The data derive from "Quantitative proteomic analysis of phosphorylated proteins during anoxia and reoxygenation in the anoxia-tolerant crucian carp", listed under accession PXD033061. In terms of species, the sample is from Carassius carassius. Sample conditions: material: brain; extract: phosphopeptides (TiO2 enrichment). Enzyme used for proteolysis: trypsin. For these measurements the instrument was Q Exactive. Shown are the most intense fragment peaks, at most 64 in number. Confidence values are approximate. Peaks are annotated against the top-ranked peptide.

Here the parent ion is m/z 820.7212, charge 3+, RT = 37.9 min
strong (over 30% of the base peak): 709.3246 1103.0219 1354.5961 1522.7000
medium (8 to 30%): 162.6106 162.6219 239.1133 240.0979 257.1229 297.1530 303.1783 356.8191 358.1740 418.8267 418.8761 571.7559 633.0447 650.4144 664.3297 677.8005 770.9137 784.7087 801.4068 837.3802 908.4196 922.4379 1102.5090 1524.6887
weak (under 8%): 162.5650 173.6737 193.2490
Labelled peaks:
- 303.18: y2 +QR
- 709.32: y6
- 837.38: y7 +Q
- 908.42: y8 +A
- 571.76: y10^2 +SF
- 1354.60: y12 +PD
- 677.80: y12^2
- 1522.70: y14 +PA
- 1102.51: y20^2
- 257.12: b2 +QQ
- 239.11: b2-H2O
- 240.10: b2-NH3
- 297.15: internal QPA
Putative IDs:
  QQPAQEKQPAPDSFAQGGYEQR	0.90
Elemental formula: C105H158N32O37 | Theoretical neutral mass: 2459.1466 Da | Mass error: -1.9 ppm | Cleavages seen: 8 of 21 | Precursor neutral mass: 2459.142 Da | Stretches of unproven order: P3-Q8, P9-A10, P11-D12, S13-F14, G17-E20, Q21-R22